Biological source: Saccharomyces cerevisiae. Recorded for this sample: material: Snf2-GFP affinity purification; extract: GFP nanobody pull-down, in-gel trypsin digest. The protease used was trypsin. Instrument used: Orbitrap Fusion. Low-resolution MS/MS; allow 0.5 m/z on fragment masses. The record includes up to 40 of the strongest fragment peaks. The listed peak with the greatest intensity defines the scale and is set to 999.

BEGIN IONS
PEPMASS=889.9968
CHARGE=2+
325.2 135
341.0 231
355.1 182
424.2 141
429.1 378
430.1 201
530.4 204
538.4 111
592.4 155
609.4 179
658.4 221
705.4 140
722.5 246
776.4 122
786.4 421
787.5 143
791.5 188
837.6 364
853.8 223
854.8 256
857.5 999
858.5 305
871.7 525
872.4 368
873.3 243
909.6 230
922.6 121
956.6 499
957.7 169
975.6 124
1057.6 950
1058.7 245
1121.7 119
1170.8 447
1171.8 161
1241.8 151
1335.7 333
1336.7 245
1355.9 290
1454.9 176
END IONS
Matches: {"PQVVNAITVAQQQVQR": "99%"}
Molecular formula: C76H131N25O24
Precursor mass error: -0.5 ppm
Matched intensity: 63%
Cleavages seen: 10 of 15
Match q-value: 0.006
Protein's organism: Saccharomyces cerevisiae
Measured neutral mass: 1777.979 Da
Fragment annotation: y4 530.4, y5 658.4, y6 786.4, y7 857.5, y8 956.6, y9 1057.6, y10 1170.8, y11 1241.8, y12 1355.9, y13 1454.9, b3 325.2, b4 424.2, b5 538.4, b6 609.4, b7 722.5, b9 922.6, b11 1121.7, b6-NH3 592.4, b7-NH3 705.4, b10-H2O 975.6, y6 iso1 787.5, y7 iso1 858.5, y8 iso1 957.7, y9 iso1 1058.7, y10 iso1 1171.8